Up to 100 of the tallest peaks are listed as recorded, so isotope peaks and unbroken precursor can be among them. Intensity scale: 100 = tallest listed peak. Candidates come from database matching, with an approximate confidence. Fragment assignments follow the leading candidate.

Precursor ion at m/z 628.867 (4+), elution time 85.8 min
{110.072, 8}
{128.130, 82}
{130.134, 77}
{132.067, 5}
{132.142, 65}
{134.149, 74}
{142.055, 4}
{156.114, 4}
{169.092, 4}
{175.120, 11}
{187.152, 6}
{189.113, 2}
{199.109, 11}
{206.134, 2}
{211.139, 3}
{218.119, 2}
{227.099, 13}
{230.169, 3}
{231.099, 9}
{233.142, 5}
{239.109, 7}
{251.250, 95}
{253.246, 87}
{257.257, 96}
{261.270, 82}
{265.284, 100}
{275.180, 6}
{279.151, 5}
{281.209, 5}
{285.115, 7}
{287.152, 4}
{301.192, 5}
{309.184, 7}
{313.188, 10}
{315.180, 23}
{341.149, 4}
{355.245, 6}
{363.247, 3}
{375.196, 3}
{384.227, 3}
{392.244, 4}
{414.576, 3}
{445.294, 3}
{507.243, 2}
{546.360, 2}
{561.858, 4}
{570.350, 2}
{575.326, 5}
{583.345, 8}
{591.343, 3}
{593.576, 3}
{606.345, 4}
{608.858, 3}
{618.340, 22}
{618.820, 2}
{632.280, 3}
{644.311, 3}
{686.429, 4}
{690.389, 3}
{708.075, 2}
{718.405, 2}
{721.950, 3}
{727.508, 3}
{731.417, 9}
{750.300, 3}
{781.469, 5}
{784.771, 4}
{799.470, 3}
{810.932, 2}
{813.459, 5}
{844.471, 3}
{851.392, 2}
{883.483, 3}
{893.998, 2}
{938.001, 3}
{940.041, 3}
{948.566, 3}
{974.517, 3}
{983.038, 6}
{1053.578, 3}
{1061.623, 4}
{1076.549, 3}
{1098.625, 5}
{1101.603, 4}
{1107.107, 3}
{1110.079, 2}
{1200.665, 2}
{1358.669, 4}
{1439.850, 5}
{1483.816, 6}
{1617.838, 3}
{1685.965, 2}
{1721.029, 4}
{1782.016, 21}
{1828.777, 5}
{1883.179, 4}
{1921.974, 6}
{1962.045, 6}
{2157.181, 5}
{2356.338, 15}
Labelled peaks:
- tag reporter, 128.130
- tag reporter, 130.134
- tag reporter, 132.142
- tag reporter, 134.149
- y1, 175.120
- b1, 392.244
- y5, 583.345
- b3, 618.340
- y9^2+, 686.429
- b4, 731.417
- y11^2+, 799.470
- b14-18^2+, 1053.578
- y13, 1782.016
Candidate sequences:
#1 (tmtpro)-SPELPSPEAEK(tmtpro)RPPTLR (0.90)
Mods: a TMTpro tag on the N-terminus and a TMTpro tag on K11 | Chemical formula: C99[13C]14H188N26[15N]4O33 | Calculated mass: 2511.4306 Da | Matched intensity: 32% | Backbone bonds with an ion: 7 of 16 | Observed mass: 2511.439 Da

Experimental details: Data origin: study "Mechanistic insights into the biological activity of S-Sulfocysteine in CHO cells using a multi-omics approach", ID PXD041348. The sample analysed here came from Cricetulus griseus. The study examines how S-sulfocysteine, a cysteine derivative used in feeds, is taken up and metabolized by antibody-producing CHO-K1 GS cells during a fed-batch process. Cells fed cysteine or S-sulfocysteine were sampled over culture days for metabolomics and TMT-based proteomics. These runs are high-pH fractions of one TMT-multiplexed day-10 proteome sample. Recorded for this sample: run type: fraction series; strain: CHO-K1 GS; material: cells; extract: tryptic peptides, high pH reversed-phase fraction; fraction: fraction 3. Proteins were cut into peptides with trypsin. These spectra were measured on timsTOF Pro.